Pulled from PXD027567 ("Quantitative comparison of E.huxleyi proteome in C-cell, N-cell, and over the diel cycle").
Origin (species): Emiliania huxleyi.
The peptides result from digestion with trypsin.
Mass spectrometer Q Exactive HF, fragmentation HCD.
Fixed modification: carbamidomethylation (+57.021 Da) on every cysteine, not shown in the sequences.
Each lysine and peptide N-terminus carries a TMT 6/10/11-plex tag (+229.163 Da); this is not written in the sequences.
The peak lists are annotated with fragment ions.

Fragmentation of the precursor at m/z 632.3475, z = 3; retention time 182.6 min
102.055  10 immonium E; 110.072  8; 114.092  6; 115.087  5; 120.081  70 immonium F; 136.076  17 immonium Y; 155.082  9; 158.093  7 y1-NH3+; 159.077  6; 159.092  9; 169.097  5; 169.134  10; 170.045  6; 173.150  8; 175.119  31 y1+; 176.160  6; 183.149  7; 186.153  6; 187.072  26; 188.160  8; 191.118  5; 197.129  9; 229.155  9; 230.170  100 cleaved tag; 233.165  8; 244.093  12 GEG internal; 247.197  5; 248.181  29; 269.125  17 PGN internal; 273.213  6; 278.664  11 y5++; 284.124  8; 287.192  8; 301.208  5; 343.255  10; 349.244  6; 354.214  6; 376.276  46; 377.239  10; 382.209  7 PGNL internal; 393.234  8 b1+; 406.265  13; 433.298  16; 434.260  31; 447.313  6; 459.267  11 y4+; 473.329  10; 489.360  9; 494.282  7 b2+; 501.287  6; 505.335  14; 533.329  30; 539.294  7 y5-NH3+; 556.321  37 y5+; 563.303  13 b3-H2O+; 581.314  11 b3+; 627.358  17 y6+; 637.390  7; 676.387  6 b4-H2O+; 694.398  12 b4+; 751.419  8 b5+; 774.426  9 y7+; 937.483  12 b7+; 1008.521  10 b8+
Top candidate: YTSLGEGALFAPGNLR
Confidence: 0.99
Alternatives: none
PTMs: only the fixed ones
Mass error: +2.9 ppm
Intensity explained: 51%
Bond coverage: 12 of 15
Neutral mass: 1894.021 Da